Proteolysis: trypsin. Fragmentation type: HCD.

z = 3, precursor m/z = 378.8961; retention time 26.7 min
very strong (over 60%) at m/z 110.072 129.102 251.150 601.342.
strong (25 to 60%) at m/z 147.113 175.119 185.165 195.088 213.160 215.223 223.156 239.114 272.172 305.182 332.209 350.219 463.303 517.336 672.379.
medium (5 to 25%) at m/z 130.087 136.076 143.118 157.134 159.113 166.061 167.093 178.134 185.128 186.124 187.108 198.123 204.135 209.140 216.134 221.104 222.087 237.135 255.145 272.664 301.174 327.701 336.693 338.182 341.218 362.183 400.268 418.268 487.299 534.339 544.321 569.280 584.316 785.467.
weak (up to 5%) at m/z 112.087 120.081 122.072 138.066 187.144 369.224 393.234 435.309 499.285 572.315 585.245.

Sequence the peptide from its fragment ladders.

Precursor at m/z 378.8961 and 3+, hence neutral mass 1133.666 Da.

Here is the y series, read from the C-terminus and starting from water plus a proton (19.018):
y1 175.119: +156.101 = R
y2 272.172: +97.053 = P
y3 400.268: +128.096 = K
y4 487.299: +87.031 = S
y5 544.321: +57.022 = G
y6 601.342: +57.021 = G
y7 672.379: +71.037 = A
y8 785.467: +113.088 = L/I
Subtracting the last y ion from MH+: 349.21 = a gap that this step does not resolve

b ions read from the N-terminal end; the starting point is a proton (1.007):
b2 251.150: +250.143 = possibly H + L/I (order not shown)
b3 350.219: +99.069 = V
b4 463.303: +113.084 = L/I
b5 534.339: +71.036 = A

Putting the steps together: <250.143>VLAGGSKPR. This is not a full sequence. Leu and Ile weigh the same, so both are written L.

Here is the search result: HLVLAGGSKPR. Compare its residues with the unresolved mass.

HL weighs 250.143, for the gap of 250.143.
Calculated mass 1133.667 Da; observed 1133.666 Da.

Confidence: firm, 99%
Peak annotations:
  110.07 imm(H)
  112.09 imm(R-NH3)
  157.13 internal-LA-CO
  175.12 y(1)+
  185.13 internal-LA
  185.17 internal-LV-CO
  198.12 internal-SK-H2O
  213.16 internal-LV
  216.13 internal-SK
  223.16 a(2)+
  251.15 b(2)+
  255.15 y(2)-NH3+
  272.17 y(2)+
  272.66 y(5)++
  301.17 y(6)++
  332.21 b(3)-H2O+
  336.69 y(7)++
  341.22 internal-VLAG
  350.22 b(3)+
  393.23 y(8)++
  400.27 y(3)+
  435.31 a(4)+
  463.30 b(4)+
  487.30 y(4)+
  534.34 b(5)+
  544.32 y(5)+
  584.32 y(6)-NH3+
  601.34 y(6)+
  672.38 y(7)+
  785.47 y(8)+